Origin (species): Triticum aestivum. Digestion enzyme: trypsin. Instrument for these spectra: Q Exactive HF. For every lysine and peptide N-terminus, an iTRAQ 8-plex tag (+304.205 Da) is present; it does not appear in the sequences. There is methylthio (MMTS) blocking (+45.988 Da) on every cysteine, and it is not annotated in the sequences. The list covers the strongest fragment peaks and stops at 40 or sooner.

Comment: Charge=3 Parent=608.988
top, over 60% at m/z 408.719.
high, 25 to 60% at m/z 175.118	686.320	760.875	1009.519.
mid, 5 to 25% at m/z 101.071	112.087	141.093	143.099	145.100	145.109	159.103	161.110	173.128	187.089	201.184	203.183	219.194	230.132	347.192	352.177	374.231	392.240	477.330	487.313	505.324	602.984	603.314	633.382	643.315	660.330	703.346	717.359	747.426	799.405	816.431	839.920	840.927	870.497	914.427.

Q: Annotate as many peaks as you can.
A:
- y1, 175.118
- y6, 703.346
- y6^2, 352.177
- y7, 816.431
- y7^2, 408.719
- y12^2, 717.359
- b1, 392.240
- b2, 505.324
- b3, 633.382
- b4, 747.426
- b6, 1009.519
- y6-NH3, 686.320
- y7-NH3, 799.405
- y8-NH3, 914.427
- b2-H2O, 487.313
- a2, 477.330
- p-H2O^3, 602.984
- p-NH3^3, 603.314
- Q immonium, 101.071
- R-NH3 immonium, 112.087

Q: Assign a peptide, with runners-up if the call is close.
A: SLQNFDIGGERER, almost certain

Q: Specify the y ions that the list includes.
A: y1, y6, y7 and y12.

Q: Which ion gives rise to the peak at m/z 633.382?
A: The peak at m/z 633.382 is the ion b3, which here means the first 3 residues (SLQ), charge 1+.

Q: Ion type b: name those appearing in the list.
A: b1, b2, b3, b4 and b6.